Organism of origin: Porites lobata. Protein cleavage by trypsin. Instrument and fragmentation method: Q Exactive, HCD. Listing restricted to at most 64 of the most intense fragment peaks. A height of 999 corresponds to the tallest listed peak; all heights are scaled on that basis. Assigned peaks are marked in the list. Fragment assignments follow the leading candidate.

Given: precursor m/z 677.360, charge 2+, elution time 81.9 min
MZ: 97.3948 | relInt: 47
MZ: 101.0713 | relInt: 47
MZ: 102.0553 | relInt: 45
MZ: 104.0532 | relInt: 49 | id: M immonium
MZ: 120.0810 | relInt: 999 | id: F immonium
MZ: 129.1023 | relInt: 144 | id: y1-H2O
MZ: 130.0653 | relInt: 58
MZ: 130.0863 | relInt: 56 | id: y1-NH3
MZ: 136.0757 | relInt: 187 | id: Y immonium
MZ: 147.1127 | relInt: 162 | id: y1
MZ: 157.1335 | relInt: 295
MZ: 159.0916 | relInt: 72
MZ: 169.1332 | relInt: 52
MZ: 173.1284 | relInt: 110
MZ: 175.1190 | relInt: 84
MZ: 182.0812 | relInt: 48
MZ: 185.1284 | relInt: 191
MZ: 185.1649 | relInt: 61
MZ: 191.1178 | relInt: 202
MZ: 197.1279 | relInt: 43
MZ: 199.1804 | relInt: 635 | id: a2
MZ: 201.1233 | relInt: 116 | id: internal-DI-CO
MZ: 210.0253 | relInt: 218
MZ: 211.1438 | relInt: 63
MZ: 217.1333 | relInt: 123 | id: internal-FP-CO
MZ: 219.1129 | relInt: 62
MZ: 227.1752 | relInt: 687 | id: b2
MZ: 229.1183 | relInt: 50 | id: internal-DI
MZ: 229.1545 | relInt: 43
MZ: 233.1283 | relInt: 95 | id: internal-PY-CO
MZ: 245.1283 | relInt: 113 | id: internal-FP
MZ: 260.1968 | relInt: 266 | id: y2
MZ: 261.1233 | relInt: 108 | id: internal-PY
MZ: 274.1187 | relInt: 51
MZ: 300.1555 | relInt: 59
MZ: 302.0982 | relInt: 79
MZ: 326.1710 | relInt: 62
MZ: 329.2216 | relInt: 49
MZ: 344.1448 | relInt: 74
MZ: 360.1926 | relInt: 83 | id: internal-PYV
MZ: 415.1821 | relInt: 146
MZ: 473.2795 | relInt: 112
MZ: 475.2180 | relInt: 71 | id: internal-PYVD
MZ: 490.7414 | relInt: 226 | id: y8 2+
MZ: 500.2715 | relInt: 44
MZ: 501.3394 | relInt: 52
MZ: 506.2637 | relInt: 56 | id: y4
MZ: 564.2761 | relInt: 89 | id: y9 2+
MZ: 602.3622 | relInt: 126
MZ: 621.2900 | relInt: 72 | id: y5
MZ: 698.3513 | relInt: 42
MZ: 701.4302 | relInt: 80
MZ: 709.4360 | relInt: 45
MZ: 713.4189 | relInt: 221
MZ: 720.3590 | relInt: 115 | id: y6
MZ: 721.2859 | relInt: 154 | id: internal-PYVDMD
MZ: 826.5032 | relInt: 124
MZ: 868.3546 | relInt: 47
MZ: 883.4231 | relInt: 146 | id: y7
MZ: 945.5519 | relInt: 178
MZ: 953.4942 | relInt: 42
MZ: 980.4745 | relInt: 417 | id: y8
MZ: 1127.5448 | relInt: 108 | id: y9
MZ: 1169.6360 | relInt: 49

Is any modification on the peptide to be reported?
No modification to report.

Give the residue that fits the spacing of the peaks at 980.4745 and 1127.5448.
They sit 147.0703 apart, and that matches phenylalanine (F) (residue mass 147.0684).

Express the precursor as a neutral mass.
1352.705 Da, obtained as 2 × (m/z − 1.00728).

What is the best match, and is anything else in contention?
  LLFPYVDMDIK 99%

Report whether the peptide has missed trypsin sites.
Zero.

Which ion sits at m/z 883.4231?
mz=883.4231; ion=y7; description=the last 7 residues (YVDMDIK), charge 1+

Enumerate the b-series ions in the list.
b2.